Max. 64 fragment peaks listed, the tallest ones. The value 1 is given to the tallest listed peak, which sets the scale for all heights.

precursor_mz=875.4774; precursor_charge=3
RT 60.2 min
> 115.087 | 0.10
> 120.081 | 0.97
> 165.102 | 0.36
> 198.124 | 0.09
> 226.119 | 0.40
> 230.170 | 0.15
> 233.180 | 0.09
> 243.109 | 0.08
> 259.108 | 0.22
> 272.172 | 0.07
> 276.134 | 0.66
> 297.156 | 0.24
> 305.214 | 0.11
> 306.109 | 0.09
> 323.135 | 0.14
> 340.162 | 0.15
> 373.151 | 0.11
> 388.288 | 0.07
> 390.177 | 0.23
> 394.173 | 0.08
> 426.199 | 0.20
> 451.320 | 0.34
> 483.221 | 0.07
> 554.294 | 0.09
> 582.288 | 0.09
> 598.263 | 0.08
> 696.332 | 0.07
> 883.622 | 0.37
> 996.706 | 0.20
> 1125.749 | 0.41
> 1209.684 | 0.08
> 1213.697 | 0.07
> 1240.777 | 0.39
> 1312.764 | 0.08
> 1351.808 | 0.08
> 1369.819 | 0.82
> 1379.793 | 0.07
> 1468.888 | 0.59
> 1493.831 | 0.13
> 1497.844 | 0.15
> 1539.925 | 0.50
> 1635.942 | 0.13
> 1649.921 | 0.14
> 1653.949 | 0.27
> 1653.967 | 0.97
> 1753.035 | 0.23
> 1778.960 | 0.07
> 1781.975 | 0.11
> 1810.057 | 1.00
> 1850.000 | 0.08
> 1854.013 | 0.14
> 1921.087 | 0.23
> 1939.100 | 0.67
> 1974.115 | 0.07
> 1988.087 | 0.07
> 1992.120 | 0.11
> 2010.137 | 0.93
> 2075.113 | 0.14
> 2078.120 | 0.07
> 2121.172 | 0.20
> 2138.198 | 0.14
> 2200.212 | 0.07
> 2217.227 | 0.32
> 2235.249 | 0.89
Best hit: FQNPQAEGVNAVEDEIK[TMTpro]K[TMTpro] (prob. 99%)
PTMs: a TMTpro tag on K17 and a TMTpro tag on K18; Molecular formula: C103[13C]14H188N26[15N]4O37; Precursor error: +0.0 ppm; Backbone bonds with an ion: 16 of 17; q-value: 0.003; Protein match: AP2-associated protein kinase 1 (Aak1, P0C1X8); Protein positions: 202-219; Protein's organism: Rattus norvegicus
Fragment ions:
120.081  Imm-F
198.124  int(PQ-CO)
226.119  int(PQ)
243.109  int(QN)
259.108  b2-NH3
276.134  b2
297.156  int(PQA)
305.214  cleaved tag
340.162  int(QNP)
373.151  b3-NH3
390.177  b3
426.199  int(PQAE)
451.320  y1
483.221  int(PQAEG)
582.288  int(PQAEGV)
598.263  b5-NH3
883.622  y2
996.706  y3
1125.749  y4
1240.777  y5
1351.808  y6-H2O
1369.819  y6
1468.888  y7
1539.925  y8
1653.967  y9
1753.035  y10
1810.057  y11
1921.087  y12-H2O
1939.100  y12
1992.120  y13-H2O
2010.137  y13
2121.172  y14-NH3
2138.198  y14
2217.227  y15-H2O
2235.249  y15

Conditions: The sample was taken from Rattus norvegicus. Experimental condition: material: hippocampus; time: aged (70 weeks old at start); tmt mix: ethanol gavage and water gavage rats; fraction: 14. Proteolysis: trypsin. Instrument: Q Exactive HF.